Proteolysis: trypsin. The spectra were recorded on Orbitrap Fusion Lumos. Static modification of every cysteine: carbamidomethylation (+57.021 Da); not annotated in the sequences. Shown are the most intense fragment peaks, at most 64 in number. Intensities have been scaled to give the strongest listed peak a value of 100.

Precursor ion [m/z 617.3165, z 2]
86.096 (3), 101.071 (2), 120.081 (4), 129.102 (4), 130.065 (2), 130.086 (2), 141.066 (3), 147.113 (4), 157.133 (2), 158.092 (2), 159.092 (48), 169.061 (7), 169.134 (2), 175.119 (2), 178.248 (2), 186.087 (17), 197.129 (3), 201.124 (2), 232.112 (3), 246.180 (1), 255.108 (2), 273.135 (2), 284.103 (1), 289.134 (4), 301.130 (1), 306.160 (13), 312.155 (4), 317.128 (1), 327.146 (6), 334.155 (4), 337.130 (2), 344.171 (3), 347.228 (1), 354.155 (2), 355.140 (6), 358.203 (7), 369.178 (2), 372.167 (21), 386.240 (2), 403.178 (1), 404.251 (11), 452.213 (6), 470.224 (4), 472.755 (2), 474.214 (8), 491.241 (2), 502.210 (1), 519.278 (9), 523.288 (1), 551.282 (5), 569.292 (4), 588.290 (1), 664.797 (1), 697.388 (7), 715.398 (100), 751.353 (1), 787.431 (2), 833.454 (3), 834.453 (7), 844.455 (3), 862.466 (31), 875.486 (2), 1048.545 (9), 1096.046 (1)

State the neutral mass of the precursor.
1232.618 Da, from (m/z − 1.00728) × 2.

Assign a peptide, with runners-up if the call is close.
ANWFPVDGTVK
Probability: 99%

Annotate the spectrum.
- F immonium, 120.08
- y1-18, 129.10
- y1-17, 130.09
- y1, 147.11
- a2, 158.09
- W immonium, 159.09
- b2-17, 169.06
- internal PV-28, 169.13
- b2, 186.09
- internal PV, 197.13
- internal TV, 201.12
- y2, 246.18
- internal NW-28, 273.14
- internal NW, 301.13
- internal WF-28, 306.16
- internal PVD, 312.16
- internal WF, 334.16
- a3, 344.17
- y3, 347.23
- b3-18, 354.16
- b3-17, 355.14
- y7^2+, 358.20
- internal PVDG, 369.18
- b3, 372.17
- y4-18, 386.24
- y4, 404.25
- internal PVDGT, 470.22
- b4-17, 502.21
- y5, 519.28
- internal PVDGTV, 569.29
- y7-18, 697.39
- y7, 715.40
- y8-18, 844.46
- y8, 862.47
- y9, 1048.55

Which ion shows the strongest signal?
Ion: y7. m/z: 715.398. Corresponds to the last 7 residues (PVDGTVK), charge 1+.

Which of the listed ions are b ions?
b2 and b3.

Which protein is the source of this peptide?
Phosphatidylserine decarboxylase (CLI71_05290, A0A0H5BKG5), residues 117 to 127 (not unique: other genes encoding it, 5).

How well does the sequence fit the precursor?
The computed m/z is 617.3168; the error is therefore -0.4 ppm.